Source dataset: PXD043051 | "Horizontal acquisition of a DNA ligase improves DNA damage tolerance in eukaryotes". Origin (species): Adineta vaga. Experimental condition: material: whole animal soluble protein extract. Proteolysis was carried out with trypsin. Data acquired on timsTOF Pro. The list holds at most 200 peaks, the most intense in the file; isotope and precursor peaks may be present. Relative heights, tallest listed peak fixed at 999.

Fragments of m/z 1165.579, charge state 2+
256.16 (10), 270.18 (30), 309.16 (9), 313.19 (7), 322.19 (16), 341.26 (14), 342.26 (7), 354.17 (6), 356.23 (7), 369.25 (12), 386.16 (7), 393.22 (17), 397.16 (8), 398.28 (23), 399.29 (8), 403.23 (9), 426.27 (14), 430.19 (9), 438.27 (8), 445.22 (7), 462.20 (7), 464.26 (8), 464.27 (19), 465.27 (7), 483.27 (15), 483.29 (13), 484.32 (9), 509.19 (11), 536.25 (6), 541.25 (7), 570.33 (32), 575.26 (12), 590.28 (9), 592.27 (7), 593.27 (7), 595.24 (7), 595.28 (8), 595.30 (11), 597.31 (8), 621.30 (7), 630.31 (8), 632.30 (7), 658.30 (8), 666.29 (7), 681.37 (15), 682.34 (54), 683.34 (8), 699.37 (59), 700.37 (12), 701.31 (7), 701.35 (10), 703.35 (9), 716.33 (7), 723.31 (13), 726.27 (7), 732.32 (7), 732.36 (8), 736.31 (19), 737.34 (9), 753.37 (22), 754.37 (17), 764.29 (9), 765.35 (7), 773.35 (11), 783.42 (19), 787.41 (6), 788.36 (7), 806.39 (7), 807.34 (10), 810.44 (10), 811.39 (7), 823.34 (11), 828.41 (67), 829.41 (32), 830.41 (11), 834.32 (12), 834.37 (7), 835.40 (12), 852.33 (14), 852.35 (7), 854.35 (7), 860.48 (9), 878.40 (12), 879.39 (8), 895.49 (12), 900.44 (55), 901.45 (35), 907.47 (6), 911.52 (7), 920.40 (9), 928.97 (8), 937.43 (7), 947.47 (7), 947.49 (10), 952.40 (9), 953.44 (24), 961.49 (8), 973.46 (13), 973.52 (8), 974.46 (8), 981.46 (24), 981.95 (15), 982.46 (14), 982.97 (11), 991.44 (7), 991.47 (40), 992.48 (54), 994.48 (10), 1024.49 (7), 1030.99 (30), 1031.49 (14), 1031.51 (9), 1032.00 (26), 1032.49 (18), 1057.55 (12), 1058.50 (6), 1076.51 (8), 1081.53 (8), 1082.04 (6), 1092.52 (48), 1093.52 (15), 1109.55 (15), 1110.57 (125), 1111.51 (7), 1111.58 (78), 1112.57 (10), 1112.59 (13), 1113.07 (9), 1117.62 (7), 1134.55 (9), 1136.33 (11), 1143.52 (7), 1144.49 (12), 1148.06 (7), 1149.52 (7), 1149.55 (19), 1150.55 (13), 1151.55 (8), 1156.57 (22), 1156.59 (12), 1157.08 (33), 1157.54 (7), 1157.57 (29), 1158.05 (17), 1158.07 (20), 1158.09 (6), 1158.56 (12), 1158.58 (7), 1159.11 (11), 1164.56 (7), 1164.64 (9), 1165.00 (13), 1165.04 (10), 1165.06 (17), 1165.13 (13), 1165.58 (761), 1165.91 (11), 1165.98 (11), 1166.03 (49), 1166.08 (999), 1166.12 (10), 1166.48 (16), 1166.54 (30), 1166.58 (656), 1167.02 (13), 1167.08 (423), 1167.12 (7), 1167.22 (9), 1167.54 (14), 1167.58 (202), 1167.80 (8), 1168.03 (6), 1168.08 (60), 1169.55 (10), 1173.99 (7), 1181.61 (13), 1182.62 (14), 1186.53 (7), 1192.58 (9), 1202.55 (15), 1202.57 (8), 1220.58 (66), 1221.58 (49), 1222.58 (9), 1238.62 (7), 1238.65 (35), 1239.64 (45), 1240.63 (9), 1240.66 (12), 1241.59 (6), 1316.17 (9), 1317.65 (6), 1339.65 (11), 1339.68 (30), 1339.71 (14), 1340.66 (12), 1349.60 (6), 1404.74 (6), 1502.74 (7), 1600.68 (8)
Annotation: int GVV = 256.16, b3 = 270.18, y2 = 322.19, a4 = 341.26, b4 = 369.25, y3 = 393.22, a5 = 398.28, b5 = 426.27, y4 = 464.27, y4 13C = 465.27, b6 = 483.29, int SEEY = 509.19, b7 = 570.33, y5 = 595.30, b8-H2O = 681.37, y6 = 682.34, y6 13C = 683.34, b8 = 699.37, b8 13C = 700.37, y7 = 753.37, y7 13C = 754.37, b9 = 828.41, b9 13C = 829.41, b9 13C2 = 830.41, y8 = 900.44, y8 13C = 901.45, b10-H2O = 973.46, b10-H2O 13C = 974.46, y19 2+ = 981.46, y19 2+ 13C = 981.95, y19 2+ 13C2 = 982.46, y19 2+ 13C3 = 982.97, b10 = 991.47, y20 2+ = 1030.99, y20 2+ 13C = 1031.49, b11 = 1092.52, b11 13C = 1093.52, y10 = 1110.57, y10 13C = 1111.58, b12 = 1149.55, b12 13C = 1150.55, b12 13C2 = 1151.55, precursor-H2O 2+ = 1156.57, precursor-H2O 2+ 13C = 1157.08, precursor-H2O 2+ 13C2 = 1157.57, precursor-H2O 2+ 13C3 = 1158.07, precursor 2+ = 1165.58, y11 = 1181.61, a13 = 1192.58, b13-H2O = 1202.57, b13 = 1220.58, b13 13C = 1221.58, b13 13C2 = 1222.58, y12 = 1238.65, b14 = 1317.65, y13 = 1339.68, y14 = 1502.74
Putative peptide: IGVVGGSEEYTGAPIFASMAAFR
Posterior probability: 99%
PTMs: none; Measured neutral mass: 2329.143 Da; Order not fixed by the main ion series: I1-V3, F22-R23